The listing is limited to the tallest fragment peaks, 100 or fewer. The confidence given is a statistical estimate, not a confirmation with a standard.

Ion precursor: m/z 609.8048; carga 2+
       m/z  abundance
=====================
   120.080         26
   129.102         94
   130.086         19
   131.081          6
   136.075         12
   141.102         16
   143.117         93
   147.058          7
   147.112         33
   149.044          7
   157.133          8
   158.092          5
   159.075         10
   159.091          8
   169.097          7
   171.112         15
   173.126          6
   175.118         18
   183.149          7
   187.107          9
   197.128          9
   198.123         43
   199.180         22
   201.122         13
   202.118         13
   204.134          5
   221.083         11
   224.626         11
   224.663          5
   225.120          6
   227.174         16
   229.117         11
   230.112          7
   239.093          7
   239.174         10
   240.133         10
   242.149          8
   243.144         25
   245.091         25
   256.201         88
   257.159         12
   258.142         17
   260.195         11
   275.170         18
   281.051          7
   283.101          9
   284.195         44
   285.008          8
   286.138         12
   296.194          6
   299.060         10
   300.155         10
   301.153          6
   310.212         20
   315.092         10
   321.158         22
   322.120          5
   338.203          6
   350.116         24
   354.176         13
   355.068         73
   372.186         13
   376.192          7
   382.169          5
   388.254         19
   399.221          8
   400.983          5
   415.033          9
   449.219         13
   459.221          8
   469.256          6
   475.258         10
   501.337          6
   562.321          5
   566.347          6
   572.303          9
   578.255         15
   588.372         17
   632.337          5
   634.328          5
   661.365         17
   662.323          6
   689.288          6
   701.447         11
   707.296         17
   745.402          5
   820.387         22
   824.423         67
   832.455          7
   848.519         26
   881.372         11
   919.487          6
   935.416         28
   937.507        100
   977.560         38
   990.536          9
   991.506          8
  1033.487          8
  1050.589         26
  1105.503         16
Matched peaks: 129.10 -> y1-H2O, 130.09 -> y1-NH3, 143.12 -> a2, 147.11 -> y1, 171.11 -> b2, 256.20 -> a3, 284.20 -> b3, 286.14 -> int GID, 321.16 -> y2, 399.22 -> b4, 449.22 -> y4, 578.26 -> y5, 689.29 -> y6-H2O, 707.30 -> y6, 820.39 -> y7, 935.42 -> y8, 1105.50 -> y10
Peptide: LGIDLEEGAC(+71.04)K
Est. probability: 0.75
Next best: something else (confidence 0.25)
Measured neutral mass: 1217.595 Da

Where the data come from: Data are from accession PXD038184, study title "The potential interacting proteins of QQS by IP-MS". Taxonomy: Arabidopsis thaliana. Conditions of this sample: material: anthers; time: flower stage 12-15; extract: immunoprecipitate. Protein cleavage by trypsin. MS2 spectra: HCD, acquired on LTQ.